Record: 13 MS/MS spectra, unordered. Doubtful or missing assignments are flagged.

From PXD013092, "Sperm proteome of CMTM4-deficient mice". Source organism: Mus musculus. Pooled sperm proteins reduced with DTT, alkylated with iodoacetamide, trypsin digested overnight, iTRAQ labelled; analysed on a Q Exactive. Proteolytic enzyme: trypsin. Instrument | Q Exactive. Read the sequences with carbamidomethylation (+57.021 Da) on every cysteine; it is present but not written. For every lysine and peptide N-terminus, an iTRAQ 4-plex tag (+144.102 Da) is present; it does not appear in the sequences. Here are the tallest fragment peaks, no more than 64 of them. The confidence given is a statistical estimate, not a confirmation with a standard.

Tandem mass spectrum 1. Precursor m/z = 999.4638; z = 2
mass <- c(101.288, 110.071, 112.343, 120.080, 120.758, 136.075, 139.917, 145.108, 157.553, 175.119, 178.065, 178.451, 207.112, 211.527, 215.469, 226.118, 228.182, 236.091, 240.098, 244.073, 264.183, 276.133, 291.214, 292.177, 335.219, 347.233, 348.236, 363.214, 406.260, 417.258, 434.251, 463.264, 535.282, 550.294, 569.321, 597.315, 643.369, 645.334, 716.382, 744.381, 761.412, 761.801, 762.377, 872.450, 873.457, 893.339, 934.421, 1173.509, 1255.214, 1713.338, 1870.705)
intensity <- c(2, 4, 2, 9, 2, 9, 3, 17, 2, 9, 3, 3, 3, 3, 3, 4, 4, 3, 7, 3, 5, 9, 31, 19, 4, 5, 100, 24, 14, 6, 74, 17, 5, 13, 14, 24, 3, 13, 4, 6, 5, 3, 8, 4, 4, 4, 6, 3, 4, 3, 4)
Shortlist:
1. FAAYFQQGDM(ox)ESN(deam)GK, probable
Ion assignments: y1 = 291.21, y2 = 348.24, y3 = 463.26, y4 = 550.29, b1 = 292.18, b2 = 363.21, b3 = 434.25, b4 = 597.32, b5 = 744.38, y6-CH4SO = 762.38, y8-CH4SO = 934.42, a1 = 264.18, a2 = 335.22, a3 = 406.26, a4 = 569.32, a5 = 716.38, FQ internal = 276.13, immonium F = 120.08, immonium Y = 136.08, tag ion = 145.11

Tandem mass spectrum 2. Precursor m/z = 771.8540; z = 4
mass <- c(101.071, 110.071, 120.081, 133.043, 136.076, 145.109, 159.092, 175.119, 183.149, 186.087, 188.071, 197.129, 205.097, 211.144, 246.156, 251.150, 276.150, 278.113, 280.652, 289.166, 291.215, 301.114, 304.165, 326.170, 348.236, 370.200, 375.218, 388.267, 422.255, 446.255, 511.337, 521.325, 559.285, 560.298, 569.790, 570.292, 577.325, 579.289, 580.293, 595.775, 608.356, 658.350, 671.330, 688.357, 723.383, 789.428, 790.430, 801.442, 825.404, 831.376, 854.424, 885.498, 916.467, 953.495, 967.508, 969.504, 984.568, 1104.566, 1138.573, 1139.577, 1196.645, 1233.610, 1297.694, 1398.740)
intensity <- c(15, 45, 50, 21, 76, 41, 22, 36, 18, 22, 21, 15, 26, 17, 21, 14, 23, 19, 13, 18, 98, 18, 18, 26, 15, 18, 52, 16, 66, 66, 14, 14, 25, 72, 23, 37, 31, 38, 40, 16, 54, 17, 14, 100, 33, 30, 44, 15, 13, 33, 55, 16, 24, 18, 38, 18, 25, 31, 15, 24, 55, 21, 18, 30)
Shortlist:
1. MVANQLDNCMN(deam)GQMVEHLMDSVMK, probable
Ion assignments: y1 = 291.22, y2 = 422.26, y3 = 521.33, y4 = 608.36, y5 = 723.38, y6 = 854.42, y7 = 967.51, y8 = 1104.57, y9 = 1233.61, b1 = 276.15, b2 = 375.22, b3 = 446.26, b4 = 560.30, b5 = 688.36, b6 = 801.44, b7 = 916.47, b5-NH3 = 671.33, AN internal = 186.09, HL internal = 251.15, N(deam)GQ internal = 301.11, immonium Q = 101.07, immonium H = 110.07, immonium C(cam) = 133.04, tag ion = 145.11

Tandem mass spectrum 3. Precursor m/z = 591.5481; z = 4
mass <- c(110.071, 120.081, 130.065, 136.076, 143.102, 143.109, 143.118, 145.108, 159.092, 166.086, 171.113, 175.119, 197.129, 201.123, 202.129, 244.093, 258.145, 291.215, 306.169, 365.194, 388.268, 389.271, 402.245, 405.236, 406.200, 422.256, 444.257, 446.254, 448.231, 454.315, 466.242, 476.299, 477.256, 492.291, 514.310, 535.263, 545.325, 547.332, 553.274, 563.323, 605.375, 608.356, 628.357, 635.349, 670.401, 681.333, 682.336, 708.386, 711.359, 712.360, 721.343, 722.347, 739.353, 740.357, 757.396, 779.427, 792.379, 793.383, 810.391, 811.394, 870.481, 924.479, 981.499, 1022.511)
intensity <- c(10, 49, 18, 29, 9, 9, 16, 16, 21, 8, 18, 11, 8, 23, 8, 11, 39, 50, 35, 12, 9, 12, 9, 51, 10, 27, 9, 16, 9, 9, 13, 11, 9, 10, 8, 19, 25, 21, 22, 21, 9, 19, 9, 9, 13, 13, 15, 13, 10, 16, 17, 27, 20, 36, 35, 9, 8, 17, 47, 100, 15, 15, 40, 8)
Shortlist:
1. GLMVYAN(deam)QVASDMMVSVMK, uncertain
2. GLMVYANQ(deam)VASDMMVSVMK, outside chance
Ion assignments under the best match: y1 = 291.22, y2 = 422.26, y4 = 608.36, b1 = 202.13, b3 = 446.25, b4 = 545.33, b5 = 708.39, b6 = 779.43, b8 = 1022.51, VAS internal = 258.15, immonium Y = 136.08, tag ion = 145.11

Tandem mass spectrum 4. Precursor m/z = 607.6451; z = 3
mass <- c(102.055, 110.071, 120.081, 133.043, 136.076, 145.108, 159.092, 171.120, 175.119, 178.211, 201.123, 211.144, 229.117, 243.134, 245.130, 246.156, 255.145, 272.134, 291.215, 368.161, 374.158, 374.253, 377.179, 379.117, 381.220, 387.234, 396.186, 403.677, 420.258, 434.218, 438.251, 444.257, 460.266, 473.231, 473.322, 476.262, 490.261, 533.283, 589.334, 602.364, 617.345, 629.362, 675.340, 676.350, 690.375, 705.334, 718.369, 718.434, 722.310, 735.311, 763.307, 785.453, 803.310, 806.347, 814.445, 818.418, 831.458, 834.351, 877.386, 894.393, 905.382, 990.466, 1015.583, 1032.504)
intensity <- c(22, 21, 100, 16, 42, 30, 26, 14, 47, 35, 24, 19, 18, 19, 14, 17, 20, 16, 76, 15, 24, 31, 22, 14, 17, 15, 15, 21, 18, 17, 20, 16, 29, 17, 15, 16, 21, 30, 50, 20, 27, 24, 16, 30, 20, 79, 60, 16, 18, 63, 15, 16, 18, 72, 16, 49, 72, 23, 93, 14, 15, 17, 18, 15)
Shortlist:
1. GMGTDEAAIIEVLS(fo)SR, uncertain
2. GMGTDEAAIIEVLSS(fo)R, uncertain
Ion assignments under the best match: y1 = 175.12, y3 = 377.18, y4 = 490.26, y5 = 589.33, y6 = 718.37, y7 = 831.46, y9 = 1015.58, b6 = 735.31, b7 = 806.35, b8 = 877.39, b9 = 990.47, b4-H2O = 473.23, immonium E = 102.06, tag ion = 145.11

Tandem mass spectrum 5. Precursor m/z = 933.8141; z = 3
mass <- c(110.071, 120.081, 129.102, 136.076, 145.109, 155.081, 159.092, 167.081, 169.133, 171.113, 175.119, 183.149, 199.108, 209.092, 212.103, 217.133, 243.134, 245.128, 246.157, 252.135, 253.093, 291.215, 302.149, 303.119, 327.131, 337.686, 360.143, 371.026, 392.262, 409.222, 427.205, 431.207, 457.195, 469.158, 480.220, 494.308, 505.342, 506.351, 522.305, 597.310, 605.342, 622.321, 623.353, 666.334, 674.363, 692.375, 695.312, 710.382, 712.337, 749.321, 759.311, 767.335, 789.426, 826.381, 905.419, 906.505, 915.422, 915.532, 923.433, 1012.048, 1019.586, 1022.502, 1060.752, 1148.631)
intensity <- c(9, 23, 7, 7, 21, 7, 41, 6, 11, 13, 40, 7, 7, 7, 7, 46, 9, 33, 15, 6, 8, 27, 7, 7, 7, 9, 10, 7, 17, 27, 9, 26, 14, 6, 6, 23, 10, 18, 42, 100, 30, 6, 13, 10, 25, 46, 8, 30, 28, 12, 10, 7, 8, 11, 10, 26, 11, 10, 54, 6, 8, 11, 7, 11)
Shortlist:
1. TYLTSPVLEPTPFWVPNN(deam)GIHDR via the M+1 peak, probable
Ion assignments: y1 = 175.12, y3 = 427.21, y5 = 597.31, y6 = 712.34, y7 = 826.38, y8 = 923.43, y9 = 1022.50, b1 = 246.16, b2 = 409.22, b3 = 522.31, b4 = 623.35, b5 = 710.38, b7 = 906.51, b8 = 1019.59, b9 = 1148.63, y6-NH3 = 695.31, y8-H2O = 905.42, b4-H2O = 605.34, b5-H2O = 692.38, b6-H2O = 789.43, a3 = 494.31, GI internal = 171.11, PT internal = 199.11, PN internal = 212.10, PF-CO internal = 217.13, LE internal = 243.13, PF internal = 245.13, HD internal = 253.09, PNN(deam) internal = 327.13, PFW internal = 431.21, immonium H = 110.07, immonium F = 120.08, immonium Y = 136.08, immonium W = 159.09, tag ion = 145.11

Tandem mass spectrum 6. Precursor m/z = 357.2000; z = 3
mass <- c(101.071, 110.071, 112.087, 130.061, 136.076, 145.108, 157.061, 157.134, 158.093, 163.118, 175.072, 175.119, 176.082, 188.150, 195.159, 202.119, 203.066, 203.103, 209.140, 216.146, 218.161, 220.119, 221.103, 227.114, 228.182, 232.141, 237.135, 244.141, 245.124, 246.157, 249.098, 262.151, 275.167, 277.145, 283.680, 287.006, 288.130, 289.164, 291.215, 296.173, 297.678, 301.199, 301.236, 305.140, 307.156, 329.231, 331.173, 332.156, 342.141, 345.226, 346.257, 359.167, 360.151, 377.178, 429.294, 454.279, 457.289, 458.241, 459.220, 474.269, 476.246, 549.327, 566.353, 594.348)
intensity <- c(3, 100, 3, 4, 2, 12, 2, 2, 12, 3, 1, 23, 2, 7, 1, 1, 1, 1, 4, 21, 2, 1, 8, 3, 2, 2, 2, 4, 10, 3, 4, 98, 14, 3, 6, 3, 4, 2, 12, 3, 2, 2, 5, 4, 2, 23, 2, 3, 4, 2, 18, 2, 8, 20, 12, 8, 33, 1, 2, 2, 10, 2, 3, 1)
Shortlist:
1. ALQHVN(deam)SR, secure
Ion assignments: y1 = 175.12, y2 = 262.15, y3 = 377.18, y4 = 476.25, y5^2+ = 307.16, b1 = 216.15, b2 = 329.23, b3 = 457.29, b4 = 594.35, b4^2+ = 297.68, y1-NH3 = 158.09, y2-H2O = 244.14, y2-NH3 = 245.12, y3-H2O = 359.17, y3-NH3 = 360.15, y4-NH3 = 459.22, b4-NH3^2+ = 289.16, a1 = 188.15, a2 = 301.24, a3 = 429.29, a4 = 566.35, N(deam)S-CO internal = 175.07, N(deam)S internal = 203.07, HV-CO internal = 209.14, HV internal = 237.14, immonium Q = 101.07, immonium H = 110.07, immonium R-NH3 = 112.09, tag ion = 145.11

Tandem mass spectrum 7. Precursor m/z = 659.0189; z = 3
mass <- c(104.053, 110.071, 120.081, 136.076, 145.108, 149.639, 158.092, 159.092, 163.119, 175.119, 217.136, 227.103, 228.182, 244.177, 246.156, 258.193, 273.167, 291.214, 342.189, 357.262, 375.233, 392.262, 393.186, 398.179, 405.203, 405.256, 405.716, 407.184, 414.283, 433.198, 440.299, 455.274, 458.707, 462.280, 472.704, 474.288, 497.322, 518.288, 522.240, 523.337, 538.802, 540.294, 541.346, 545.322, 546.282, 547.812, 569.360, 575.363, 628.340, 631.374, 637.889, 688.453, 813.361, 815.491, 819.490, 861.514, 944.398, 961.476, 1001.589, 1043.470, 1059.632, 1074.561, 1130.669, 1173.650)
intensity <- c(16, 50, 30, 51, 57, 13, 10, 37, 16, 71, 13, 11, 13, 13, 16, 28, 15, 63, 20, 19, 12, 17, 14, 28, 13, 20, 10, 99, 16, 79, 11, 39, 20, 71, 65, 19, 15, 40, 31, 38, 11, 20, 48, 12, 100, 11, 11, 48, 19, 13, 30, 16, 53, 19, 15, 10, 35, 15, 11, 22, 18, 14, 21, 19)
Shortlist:
1. QHSSS(fo)NMVIMLIGNK, outside chance
2. QHS(fo)SSNMVIMLIGNK, outside chance
3. QHSS(fo)SNMVIMLIGNK, outside chance
Ion assignments under the best match: y1 = 291.21, y2 = 405.26, y3 = 462.28, y4 = 575.36, y5 = 688.45, y6 = 819.49, b1 = 273.17, b6 = 813.36, b6^2+ = 407.18, b7 = 944.40, b7^2+ = 472.70, b8 = 1043.47, b8^2+ = 522.24, b6-H2O^2+ = 398.18, immonium M = 104.05, immonium H = 110.07, tag ion = 145.11

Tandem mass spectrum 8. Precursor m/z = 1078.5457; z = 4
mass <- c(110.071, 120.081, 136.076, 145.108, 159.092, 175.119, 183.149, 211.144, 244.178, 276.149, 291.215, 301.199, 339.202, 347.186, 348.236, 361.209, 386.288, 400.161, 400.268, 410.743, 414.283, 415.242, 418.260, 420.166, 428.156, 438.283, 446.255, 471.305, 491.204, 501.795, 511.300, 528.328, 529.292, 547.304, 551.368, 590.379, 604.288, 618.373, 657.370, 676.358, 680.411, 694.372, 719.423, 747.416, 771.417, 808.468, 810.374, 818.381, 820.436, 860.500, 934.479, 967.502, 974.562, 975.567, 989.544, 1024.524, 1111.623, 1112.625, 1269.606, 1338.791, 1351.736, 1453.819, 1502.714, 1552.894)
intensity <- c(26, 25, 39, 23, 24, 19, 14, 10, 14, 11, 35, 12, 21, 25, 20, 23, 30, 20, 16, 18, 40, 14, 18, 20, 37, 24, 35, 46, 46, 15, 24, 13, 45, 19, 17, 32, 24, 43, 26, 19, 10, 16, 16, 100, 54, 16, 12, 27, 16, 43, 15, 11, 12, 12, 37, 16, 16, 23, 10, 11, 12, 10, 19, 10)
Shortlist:
1. AALPSHVVTMLDNFPTNLHPMSQLSAAITALN(deam)SESNFAR, outside chance
2. AALPSHVVTMLDNFPTN(deam)LHPMSQLSAAITALNSESNFAR, outside chance
3. AALPSHVVTMLDN(deam)FPTNLHPMSQLSAAITALNSESNFAR, outside chance
Ion assignments under the best match: y1 = 175.12, y7 = 810.37, b3 = 400.27, b6^2+ = 361.21, b7^2+ = 410.74, b9-H2O^2+ = 501.80, immonium H = 110.07, immonium F = 120.08, tag ion = 145.11

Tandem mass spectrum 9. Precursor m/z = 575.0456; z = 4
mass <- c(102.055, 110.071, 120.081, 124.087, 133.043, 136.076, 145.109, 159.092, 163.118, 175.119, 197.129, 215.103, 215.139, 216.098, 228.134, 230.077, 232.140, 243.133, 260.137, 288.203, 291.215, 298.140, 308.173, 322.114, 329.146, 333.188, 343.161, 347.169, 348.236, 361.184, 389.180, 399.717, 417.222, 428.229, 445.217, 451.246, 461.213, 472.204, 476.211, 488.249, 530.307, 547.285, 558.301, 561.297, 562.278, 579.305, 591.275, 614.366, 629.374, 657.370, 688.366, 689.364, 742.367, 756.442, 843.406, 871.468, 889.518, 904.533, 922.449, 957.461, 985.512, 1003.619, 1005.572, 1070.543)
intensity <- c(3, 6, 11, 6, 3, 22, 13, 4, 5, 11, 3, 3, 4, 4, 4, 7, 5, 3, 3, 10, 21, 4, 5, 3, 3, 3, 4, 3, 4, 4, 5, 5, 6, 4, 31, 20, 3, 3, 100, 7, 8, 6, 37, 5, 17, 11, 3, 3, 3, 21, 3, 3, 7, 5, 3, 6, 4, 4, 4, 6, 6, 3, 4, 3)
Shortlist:
1. N(deam)GQLVVDNLEINTYQCK, secure
Ion assignments: y1 = 291.22, y2 = 451.25, y3 = 579.31, y4 = 742.37, y6 = 957.46, y7 = 1070.54, b1 = 260.14, b3 = 445.22, b4 = 558.30, b5 = 657.37, b6 = 756.44, b7 = 871.47, b8 = 985.51, y3-H2O = 561.30, y3-NH3 = 562.28, a1 = 232.14, a3 = 417.22, a4 = 530.31, a5 = 629.37, VD internal = 215.10, LE-CO internal = 215.14, NT internal = 216.10, NL internal = 228.13, DN internal = 230.08, LE internal = 243.13, VDN internal = 329.15, DNL internal = 343.16, DNLE internal = 472.20, immonium E = 102.06, immonium C(cam) = 133.04, immonium Y = 136.08, tag ion = 145.11

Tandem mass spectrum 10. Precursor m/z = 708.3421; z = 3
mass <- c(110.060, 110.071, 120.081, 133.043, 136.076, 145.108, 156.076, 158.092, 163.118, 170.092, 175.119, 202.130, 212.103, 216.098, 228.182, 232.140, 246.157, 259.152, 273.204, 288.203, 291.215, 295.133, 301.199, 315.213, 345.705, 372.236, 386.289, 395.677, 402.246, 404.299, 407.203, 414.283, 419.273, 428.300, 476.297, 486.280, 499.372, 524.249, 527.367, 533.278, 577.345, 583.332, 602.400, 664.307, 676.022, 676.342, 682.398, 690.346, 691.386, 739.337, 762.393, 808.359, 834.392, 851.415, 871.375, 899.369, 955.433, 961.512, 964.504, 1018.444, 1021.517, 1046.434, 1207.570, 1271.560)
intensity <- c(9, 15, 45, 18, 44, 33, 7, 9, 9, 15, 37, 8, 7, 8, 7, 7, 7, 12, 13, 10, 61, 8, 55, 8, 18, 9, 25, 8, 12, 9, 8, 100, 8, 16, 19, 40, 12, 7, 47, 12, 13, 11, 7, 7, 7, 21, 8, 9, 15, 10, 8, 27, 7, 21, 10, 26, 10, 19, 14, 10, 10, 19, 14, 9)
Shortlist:
1. ST(fo)YGTGCFLLCNTGQK, uncertain
2. S(fo)TYGTGCFLLCNTGQK, outside chance
Ion assignments under the best match: y1 = 291.22, y2 = 419.27, y3 = 476.30, y4 = 577.35, y5 = 691.39, y6 = 851.42, y7 = 964.50, b1 = 232.14, b3 = 524.25, b6 = 739.34, b7 = 899.37, b8 = 1046.43, y1-H2O = 273.20, y2-NH3 = 402.25, y6-NH3 = 834.39, b5-H2O = 664.31, a7 = 871.38, a8 = 1018.44, GTG internal = 216.10, immonium F = 120.08, immonium C(cam) = 133.04, immonium Y = 136.08, tag ion = 145.11

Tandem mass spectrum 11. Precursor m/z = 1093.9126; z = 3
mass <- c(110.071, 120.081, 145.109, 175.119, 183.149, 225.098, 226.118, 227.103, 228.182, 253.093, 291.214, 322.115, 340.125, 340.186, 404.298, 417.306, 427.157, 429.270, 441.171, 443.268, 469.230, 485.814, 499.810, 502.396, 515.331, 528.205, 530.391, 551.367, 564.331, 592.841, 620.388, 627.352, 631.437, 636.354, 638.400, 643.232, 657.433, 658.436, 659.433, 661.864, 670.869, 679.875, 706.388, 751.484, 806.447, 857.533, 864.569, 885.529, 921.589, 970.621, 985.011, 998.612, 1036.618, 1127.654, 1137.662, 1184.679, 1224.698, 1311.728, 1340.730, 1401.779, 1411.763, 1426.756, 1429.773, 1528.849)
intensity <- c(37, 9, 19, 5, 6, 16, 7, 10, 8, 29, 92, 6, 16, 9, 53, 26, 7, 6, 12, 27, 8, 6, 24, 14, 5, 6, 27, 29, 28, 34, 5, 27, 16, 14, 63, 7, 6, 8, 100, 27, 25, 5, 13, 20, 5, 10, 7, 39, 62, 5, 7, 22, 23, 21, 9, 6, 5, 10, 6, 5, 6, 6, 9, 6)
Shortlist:
1. KIEPELEGSSAVTSHDSSTN(deam)GLISFIK, secure
Ion assignments: y1 = 291.21, y2 = 404.30, y3 = 551.37, y4 = 638.40, y5 = 751.48, y6 = 864.57, y7 = 921.59, y8 = 1036.62, y9 = 1137.66, y10 = 1224.70, y11 = 1311.73, y12 = 1426.76, b1 = 417.31, b2 = 530.39, b3 = 659.43, b5 = 885.53, b5^2+ = 443.27, b6 = 998.61, b6^2+ = 499.81, b7 = 1127.65, b7^2+ = 564.33, b8 = 1184.68, b8^2+ = 592.84, b9^2+ = 636.35, b10^2+ = 679.88, b11 = 1429.77, b12 = 1528.85, b16^2+ = 985.01, y4-H2O = 620.39, b9-H2O^2+ = 627.35, b10-H2O = 1340.73, b10-H2O^2+ = 670.87, b11-H2O = 1411.76, b11-H2O^2+ = 706.39, b13-H2O^2+ = 806.45, a2 = 502.40, a3 = 631.44, a5 = 857.53, a6 = 970.62, a11 = 1401.78, SH internal = 225.10, EP internal = 227.10, HD internal = 253.09, SHD-H2O internal = 322.12, SHD internal = 340.13, IEP internal = 340.19, SHDS internal = 427.16, TSHD internal = 441.17, IEPE internal = 469.23, immonium H = 110.07, immonium F = 120.08, tag ion = 145.11

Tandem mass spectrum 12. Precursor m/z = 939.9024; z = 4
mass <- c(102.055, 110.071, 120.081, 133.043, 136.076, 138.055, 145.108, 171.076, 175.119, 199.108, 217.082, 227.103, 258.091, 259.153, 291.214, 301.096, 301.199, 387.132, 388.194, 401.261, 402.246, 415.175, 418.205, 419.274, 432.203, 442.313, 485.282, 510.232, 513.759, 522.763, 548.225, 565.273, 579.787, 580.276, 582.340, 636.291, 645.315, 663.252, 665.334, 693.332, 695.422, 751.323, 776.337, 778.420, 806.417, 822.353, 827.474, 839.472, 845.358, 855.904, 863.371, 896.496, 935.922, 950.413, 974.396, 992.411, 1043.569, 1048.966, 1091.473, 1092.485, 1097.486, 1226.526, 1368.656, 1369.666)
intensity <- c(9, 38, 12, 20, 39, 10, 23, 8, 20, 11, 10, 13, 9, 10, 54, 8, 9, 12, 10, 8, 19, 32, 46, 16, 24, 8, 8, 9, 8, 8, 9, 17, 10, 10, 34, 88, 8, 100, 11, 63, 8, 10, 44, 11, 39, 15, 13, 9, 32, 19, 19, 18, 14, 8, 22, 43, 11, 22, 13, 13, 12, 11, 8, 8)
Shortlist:
1. NECDISEVCTGYSPECPKDEFQAN(deam)GFPCR via the M+1 peak, probable
Ion assignments: y1 = 175.12, y3 = 432.20, y5 = 636.29, y6 = 751.32, y7 = 822.35, y8 = 950.41, y9 = 1097.49, y10 = 1226.53, y13^2+ = 855.90, y14^2+ = 935.92, y16^2+ = 1048.97, y17^2+ = 1092.49, b1 = 259.15, b2 = 388.19, b3 = 548.23, b4 = 663.25, b5 = 776.34, b6 = 863.37, b7 = 992.41, b8 = 1091.47, y3-NH3 = 415.18, b6-H2O = 845.36, b7-H2O = 974.40, PE-CO internal = 199.11, SE internal = 217.08, PE internal = 227.10, CP internal = 258.09, PEC internal = 387.13, PKD internal = 485.28, CPKD internal = 645.32, immonium E = 102.06, immonium F = 120.08, immonium C(cam) = 133.04, immonium Y = 136.08, tag ion = 145.11

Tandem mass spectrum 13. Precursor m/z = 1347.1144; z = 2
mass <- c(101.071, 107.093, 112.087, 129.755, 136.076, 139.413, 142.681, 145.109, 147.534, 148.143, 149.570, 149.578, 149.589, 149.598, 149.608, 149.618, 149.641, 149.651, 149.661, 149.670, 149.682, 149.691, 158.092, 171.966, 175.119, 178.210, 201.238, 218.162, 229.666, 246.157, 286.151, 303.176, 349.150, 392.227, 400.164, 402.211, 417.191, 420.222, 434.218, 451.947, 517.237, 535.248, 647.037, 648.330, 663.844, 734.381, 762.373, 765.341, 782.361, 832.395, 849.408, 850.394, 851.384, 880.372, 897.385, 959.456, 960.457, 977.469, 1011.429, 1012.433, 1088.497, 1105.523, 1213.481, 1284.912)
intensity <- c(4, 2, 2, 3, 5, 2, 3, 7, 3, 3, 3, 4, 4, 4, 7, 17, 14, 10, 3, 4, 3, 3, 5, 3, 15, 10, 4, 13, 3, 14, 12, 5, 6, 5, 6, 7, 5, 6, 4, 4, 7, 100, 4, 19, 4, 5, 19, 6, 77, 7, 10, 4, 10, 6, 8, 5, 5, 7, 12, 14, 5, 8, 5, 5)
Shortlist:
1. TSSDLNSQQVLYSDNN(deam)GYQMQR, secure
Ion assignments: y1 = 175.12, y2 = 303.18, y3 = 434.22, y6 = 782.36, y7 = 897.39, y8 = 1011.43, y10 = 1213.48, b1 = 246.16, b3 = 420.22, b4 = 535.25, b5 = 648.33, b6 = 762.37, b7 = 849.41, b8 = 977.47, b9 = 1105.52, y1-NH3 = 158.09, y2-NH3 = 286.15, y3-NH3 = 417.19, y6-NH3 = 765.34, y7-NH3 = 880.37, b3-H2O = 402.21, b4-H2O = 517.24, b8-H2O = 959.46, b9-NH3 = 1088.50, a1 = 218.16, a3 = 392.23, a6 = 734.38, GYQ internal = 349.15, immonium Q = 101.07, immonium R-NH3 = 112.09, immonium Y = 136.08, tag ion = 145.11, b8-H2O isotope = 960.46, y8 isotope = 1012.43